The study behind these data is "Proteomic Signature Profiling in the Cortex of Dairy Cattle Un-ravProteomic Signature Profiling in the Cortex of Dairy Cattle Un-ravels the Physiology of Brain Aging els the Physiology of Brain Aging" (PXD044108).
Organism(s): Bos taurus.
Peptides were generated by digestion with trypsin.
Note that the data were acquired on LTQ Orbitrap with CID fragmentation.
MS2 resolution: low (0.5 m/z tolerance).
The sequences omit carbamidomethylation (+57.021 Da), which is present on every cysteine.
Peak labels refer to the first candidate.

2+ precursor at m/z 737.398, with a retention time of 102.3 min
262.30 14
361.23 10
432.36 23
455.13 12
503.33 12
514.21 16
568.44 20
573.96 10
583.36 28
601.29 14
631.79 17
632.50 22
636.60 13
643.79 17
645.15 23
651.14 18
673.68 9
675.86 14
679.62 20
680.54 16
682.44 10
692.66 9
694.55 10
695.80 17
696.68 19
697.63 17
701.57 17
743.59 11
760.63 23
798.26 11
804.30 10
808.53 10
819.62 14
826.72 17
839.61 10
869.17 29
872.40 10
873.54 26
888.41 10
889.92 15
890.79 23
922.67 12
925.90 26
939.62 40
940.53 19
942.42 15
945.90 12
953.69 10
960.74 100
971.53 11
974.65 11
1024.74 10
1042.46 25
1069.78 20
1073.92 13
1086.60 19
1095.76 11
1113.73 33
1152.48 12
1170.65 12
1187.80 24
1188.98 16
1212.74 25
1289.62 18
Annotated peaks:
262.30 → y2 +DK
361.23 → y3 +V
432.36 → y4 +A
503.33 → y5 +A
632.50 → y6 +E
760.63 → y7 +Q
873.54 → y8 +L
960.74 → y9 +S
1289.62 → y12 +TDL
514.21 → b5
601.29 → b6 +S
971.53 → b9 +LQE
1042.46 → b10 +A
1113.73 → b11 +A
1212.74 → b12 +V
1170.65 → y11-H2O
583.36 → b6-H2O
953.69 → b9-H2O
1095.76 → b11-H2O
Ranking:
- ALTDLSLQEAAVDK: 0.99
Mods: none
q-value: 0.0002
Protein's organism: Bos taurus
Observed mass: 1472.781 Da
Order not fixed by the main ion series: A1-L2, T3-L5, D13-K14